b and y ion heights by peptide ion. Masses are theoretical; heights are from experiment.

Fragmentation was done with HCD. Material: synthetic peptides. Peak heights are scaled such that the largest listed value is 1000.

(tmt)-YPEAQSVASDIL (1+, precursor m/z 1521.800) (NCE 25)
393.2336 : 390 = b1
619.3289 : 270 = b3
690.3660 : 230 = b4
818.4246 : 400 = b5
905.4566 : 260 = b6
1004.5250 : 690 = b7
1075.5621 : 510 = b8
1129.5735 : 710 = y11
1162.5941 : 310 = b9
1277.6211 : 1000 = b10
1390.7052 : 860 = b11

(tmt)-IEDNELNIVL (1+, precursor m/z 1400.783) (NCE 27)
343.2543 : 80 = b1
472.2969 : 100 = b2
587.3238 : 400 = b3
701.3668 : 90 = b4
830.4093 : 330 = b5
943.4934 : 390 = b6
1057.5364 : 590 = b7
1058.5364 : 60 = y9
1170.6204 : 1000 = b8
1269.6888 : 850 = b9

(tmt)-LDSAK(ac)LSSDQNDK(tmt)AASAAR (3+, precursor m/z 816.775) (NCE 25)
175.1190 : 100 = y1
343.2543 : 120 = b1
452.2823 : 890 = y7++
458.2812 : 270 = b2
475.2623 : 60 = y5
616.3503 : 50 = b4
630.8466 : 1000 = y10++
688.3600 : 50 = y11++
731.8760 : 60 = y12++
775.3920 : 100 = y13++
786.4559 : 120 = b5
831.9341 : 80 = y14++
899.5400 : 90 = b6
916.9868 : 50 = y15++
952.5054 : 110 = y16++
987.5308 : 50 = b14++
996.0214 : 490 = y17++
1023.0494 : 60 = b15++
1053.5349 : 150 = y18++
1102.0840 : 80 = b17++
1137.6025 : 170 = b18++
1188.6310 : 270 = b9
1545.7594 : 140 = b12

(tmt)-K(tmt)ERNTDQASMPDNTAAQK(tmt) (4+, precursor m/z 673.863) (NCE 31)
252.6708 : 60 = y2++
288.1894 : 60 = y3++
323.7079 : 20 = y4++
374.2318 : 20 = y5++
376.2757 : 480 = y1
444.2542 : 20 = b7+++
467.9332 : 40 = b8+++
496.9439 : 120 = b9+++
504.3343 : 670 = y2
537.2931 : 110 = y8++
540.6240 : 90 = b10+++
575.3714 : 1000 = y3
601.8483 : 180 = b6++
611.3173 : 190 = b12+++
646.4086 : 450 = y4
649.3316 : 330 = b13+++
665.8776 : 60 = b7++
683.0142 : 440 = b14+++
706.6932 : 100 = b15+++
730.3722 : 60 = b16+++
744.9122 : 380 = b9++
747.4562 : 90 = y5
810.4324 : 910 = b10++
861.4991 : 20 = y6
916.4723 : 240 = b12++
973.4937 : 180 = b13++
976.5261 : 20 = y7
1024.0176 : 80 = b14++
1059.5361 : 50 = b15++
1073.5789 : 40 = y8
1095.0547 : 50 = b16++

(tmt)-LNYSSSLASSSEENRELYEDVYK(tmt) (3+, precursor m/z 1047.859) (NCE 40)
343.2543 : 671 = b1
376.2757 : 1000 = y1
457.2972 : 488 = b2
539.3391 : 524 = y2
620.3605 : 281 = b3
638.4075 : 646 = y3
707.3926 : 232 = b4
753.4344 : 268 = y4
779.4092 : 85 = y10++
794.4246 : 171 = b5
843.9305 : 98 = y11++
881.4566 : 329 = b6
882.4770 : 281 = y5
994.5406 : 268 = b7
1045.5403 : 244 = y6
1065.5778 : 207 = b8
1152.6099 : 134 = b9
1158.6244 : 183 = y7
1239.6418 : 98 = b10
1252.5850 : 232 = b20++
1287.6670 : 122 = y8

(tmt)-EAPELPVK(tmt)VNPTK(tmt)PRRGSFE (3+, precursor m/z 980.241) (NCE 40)
148.0604 : 30 = y1
298.1454 : 100 = y5++
359.2128 : 1000 = b1
430.2499 : 580 = b2
527.3027 : 60 = b3
595.2834 : 120 = y5
656.3453 : 420 = b4
661.9078 : 140 = b8++
702.4015 : 70 = y10++
711.4421 : 40 = b9++
768.4635 : 100 = b10++
769.4293 : 210 = b5
848.4373 : 60 = y7
965.5505 : 80 = b7
1085.6467 : 110 = y15++
1142.1887 : 80 = y16++
1206.7100 : 30 = y17++
1255.2363 : 120 = y18++
1290.7550 : 90 = y19++

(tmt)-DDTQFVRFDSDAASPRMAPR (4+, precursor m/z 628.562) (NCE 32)
175.1190 : 100 = y1
272.1717 : 50 = y2
345.1971 : 50 = b1
364.2052 : 50 = y6++
460.2241 : 225 = b2
474.2493 : 75 = y4
478.7584 : 1000 = y9++
546.2878 : 50 = b7++
559.2826 : 25 = y15+++
561.2718 : 50 = b3
579.7878 : 250 = y11++
619.8220 : 25 = b8++
637.3013 : 100 = y12++
677.3354 : 175 = b9++
679.9991 : 50 = b16+++
684.6742 : 300 = y18+++
689.3303 : 125 = b4
710.8355 : 125 = y13++
723.0165 : 50 = y19+++
723.6793 : 75 = b17+++
747.3583 : 75 = b18+++
778.3649 : 600 = b11++
779.7092 : 50 = b19+++
813.8835 : 125 = b12++
836.3987 : 75 = b5
849.4020 : 100 = b13++
892.9181 : 50 = b14++

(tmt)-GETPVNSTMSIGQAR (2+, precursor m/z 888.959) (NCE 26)
175.1190 : 330 = y1
246.1561 : 40 = y2
287.1917 : 130 = b1
416.2343 : 640 = b2
431.2361 : 160 = y4
432.2238 : 30 = y8++
517.2819 : 1000 = b3
544.3202 : 60 = y5
614.3347 : 60 = b4
630.8219 : 40 = y12++
631.3522 : 120 = y6
681.3457 : 30 = y13++
713.4031 : 230 = b5
762.3927 : 70 = y7
827.4460 : 180 = b6
863.4404 : 100 = y8
914.4781 : 110 = b7
950.4724 : 200 = y9
1015.5258 : 90 = b8
1064.5153 : 230 = y10
1146.5663 : 160 = b9
1163.5837 : 60 = y11
1233.5983 : 140 = b10
1260.6365 : 990 = y12
1346.6824 : 230 = b11
1361.6842 : 400 = y13
1403.7039 : 70 = b12
1490.7268 : 70 = y14
1531.7623 : 100 = b13
1602.7994 : 140 = b14

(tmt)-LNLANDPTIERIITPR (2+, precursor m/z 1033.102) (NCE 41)
175.1190 : 220 = y1
272.1717 : 230 = y2
343.2543 : 520 = b1
373.2194 : 60 = y3
457.2972 : 860 = b2
486.3035 : 80 = y4
570.3813 : 450 = b3
598.3615 : 660 = y10++
599.3875 : 130 = y5
641.4184 : 300 = b4
733.9119 : 60 = b11++
755.4613 : 240 = b5
870.4882 : 1000 = b6
1068.5887 : 60 = b8
1195.7157 : 210 = y10